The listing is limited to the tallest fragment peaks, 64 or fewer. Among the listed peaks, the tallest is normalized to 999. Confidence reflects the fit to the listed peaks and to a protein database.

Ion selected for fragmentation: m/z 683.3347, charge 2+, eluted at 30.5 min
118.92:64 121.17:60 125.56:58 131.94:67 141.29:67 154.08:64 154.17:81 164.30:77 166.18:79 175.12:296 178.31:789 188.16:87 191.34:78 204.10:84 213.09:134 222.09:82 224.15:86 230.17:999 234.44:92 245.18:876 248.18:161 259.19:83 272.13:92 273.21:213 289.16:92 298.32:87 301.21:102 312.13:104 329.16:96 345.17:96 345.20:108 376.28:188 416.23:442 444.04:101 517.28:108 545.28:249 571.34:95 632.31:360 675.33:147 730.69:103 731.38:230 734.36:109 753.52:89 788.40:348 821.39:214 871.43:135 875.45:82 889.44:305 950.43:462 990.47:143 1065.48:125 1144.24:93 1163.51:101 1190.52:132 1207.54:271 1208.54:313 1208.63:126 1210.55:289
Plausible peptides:
1. (tmt)-ADESVGTMGNR: high
Formula: C51[13C]4H93N16[15N]O21S
Theoretical neutral mass: 1364.6557 Da
Error: -0.6 ppm
Explained intensity: 46%
Backbone bonds with an ion: 9 of 10
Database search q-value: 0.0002
Taxon: Mus musculus
Measured neutral mass: 1364.655 Da
Termini: one end was not made by the enzyme
Order not fixed by the main ion series: M8-G9
Assigned peaks:
mz,ion
175.12,y1
230.17,intact tag
272.13,y2-NH3
273.21,a1
289.16,y2
301.21,b1
329.16,y3-NH3
345.17,int. SVGT
416.23,b2
517.28,a3
545.28,b3
632.31,b4
731.38,b5
734.36,y7
788.40,b6
821.39,y8
871.43,b7-H2O
889.44,b7
950.43,y9

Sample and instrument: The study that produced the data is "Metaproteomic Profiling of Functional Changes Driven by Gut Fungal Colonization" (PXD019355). Species: Mus musculus. Sample conditions: material: jejunal tissue. The protein sample was treated with trypsin for digestion. Data were collected with HCD fragmentation on Orbitrap Fusion Lumos.